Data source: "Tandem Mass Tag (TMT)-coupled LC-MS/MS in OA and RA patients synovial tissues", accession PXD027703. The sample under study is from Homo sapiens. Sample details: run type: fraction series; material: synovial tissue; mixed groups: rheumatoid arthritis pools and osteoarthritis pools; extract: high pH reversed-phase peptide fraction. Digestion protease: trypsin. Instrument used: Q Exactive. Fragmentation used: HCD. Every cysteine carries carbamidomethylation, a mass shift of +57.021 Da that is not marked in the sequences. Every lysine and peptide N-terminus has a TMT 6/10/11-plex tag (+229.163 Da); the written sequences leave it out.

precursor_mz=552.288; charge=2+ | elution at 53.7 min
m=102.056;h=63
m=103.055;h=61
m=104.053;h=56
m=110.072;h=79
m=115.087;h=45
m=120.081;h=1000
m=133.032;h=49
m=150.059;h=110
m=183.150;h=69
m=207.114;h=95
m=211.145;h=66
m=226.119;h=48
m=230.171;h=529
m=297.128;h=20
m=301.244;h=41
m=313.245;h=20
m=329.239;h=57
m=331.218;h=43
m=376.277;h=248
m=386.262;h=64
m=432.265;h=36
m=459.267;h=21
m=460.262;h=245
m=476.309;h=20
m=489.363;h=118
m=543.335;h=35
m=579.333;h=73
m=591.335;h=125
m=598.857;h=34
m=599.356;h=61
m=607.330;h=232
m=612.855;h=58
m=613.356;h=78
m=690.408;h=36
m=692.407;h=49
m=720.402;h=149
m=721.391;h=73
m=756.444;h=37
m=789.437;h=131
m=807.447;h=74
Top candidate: TEFLSFM (0.99)
Chemical formula: C49[13C]4H79N8[15N]O14S
Theoretical neutral mass: 1102.5572 Da
Taxon: Homo sapiens
Order not fixed by the main ion series: L4-S5
Peak assignments:
mz,ion
102.056,immonium E
104.053,immonium M
120.081,immonium F
150.059,y1
230.171,cleaved tag
297.128,y2
331.218,b1
432.265,a2
460.262,b2
579.333,a3
607.330,b3
789.437,b5-H2O
807.447,b5